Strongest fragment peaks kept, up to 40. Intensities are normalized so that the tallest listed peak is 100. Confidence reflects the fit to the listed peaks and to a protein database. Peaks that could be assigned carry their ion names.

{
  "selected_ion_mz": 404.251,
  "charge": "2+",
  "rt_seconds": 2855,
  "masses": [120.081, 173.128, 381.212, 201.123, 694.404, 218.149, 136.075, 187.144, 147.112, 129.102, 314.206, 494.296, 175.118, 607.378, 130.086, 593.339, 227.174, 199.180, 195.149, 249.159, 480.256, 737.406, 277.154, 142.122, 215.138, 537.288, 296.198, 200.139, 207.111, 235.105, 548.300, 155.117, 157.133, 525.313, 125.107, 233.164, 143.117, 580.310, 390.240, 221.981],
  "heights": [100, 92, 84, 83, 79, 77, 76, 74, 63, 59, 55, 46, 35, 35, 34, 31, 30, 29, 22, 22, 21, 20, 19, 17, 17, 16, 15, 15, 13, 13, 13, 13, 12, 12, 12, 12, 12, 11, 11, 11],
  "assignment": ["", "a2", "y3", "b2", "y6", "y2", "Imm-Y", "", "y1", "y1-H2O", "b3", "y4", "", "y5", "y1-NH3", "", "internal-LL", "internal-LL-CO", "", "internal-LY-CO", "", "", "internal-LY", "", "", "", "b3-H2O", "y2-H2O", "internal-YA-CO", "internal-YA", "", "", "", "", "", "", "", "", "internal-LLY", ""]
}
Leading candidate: LSLLYAK
Posterior probability: 99%
Intensity explained: 67%; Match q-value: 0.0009; Observed mass: 806.487 Da; Stretches of unproven order: none

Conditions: The origin of the sample is Mus musculus. Sample details: material: male germ cells; fraction: fraction 5. Peptides were produced with trypsin as the protease. Setup: Q Exactive HF, HCD.